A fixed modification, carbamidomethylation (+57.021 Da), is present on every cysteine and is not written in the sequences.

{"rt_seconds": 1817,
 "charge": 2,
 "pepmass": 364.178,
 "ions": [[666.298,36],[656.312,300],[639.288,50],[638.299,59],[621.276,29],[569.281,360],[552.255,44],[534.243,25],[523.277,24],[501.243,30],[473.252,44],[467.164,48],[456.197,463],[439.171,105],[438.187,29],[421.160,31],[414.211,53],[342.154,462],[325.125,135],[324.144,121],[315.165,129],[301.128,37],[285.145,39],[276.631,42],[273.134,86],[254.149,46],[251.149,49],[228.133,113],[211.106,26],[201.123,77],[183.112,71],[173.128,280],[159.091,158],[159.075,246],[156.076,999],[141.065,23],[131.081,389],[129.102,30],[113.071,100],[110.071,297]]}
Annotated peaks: y1 156.076, y2 342.154, y3 456.197, y4 569.281, y4²⁺ 285.145, y5 656.312, b2 159.075, y2-H2O 324.144, y3-H2O 438.187, y3-NH3 439.171, y4-NH3 552.255, y4-NH3²⁺ 276.631, y5-H2O 638.299, y5-NH3 639.288, b2-H2O 141.065, b3-H2O 254.149, a2 131.081, int(SL-CO) 173.128, int(SL-H2O) 183.112, int(SL) 201.123, int(LN) 228.133, int(NW-CO) 273.134, int(NW) 301.128, int(SLN) 315.165, int(LNW) 414.211, int(SLNW) 501.243, imm. H 110.071, imm. W 159.091
First choice: ASLNWH (prob. 0.99)
Modifications: none
Calculated mass: 726.3449 Da
Explained intensity: 90%
Bonds covered: 5 of 5
Neutral mass: 726.341 Da
Stretches of unproven order: none

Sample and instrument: The sample was obtained from Homo sapiens. Ions fragmented via HCD.